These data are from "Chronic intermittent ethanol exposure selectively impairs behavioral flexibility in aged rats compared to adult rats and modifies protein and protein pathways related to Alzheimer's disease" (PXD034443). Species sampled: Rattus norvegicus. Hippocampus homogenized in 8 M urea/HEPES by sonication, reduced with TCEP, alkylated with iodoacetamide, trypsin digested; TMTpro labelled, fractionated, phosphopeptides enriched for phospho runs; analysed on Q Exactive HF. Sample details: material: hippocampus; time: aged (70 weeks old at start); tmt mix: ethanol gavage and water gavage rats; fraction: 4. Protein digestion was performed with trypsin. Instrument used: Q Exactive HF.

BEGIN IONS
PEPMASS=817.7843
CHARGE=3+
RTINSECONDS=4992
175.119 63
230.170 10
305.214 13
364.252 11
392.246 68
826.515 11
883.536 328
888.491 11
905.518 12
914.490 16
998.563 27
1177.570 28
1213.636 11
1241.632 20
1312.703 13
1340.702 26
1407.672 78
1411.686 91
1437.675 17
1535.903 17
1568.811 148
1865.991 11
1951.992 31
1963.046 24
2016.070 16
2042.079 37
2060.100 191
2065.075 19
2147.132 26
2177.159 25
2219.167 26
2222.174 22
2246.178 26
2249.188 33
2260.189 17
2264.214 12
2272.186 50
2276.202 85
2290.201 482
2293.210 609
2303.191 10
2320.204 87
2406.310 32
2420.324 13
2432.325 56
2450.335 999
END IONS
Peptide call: no reliable match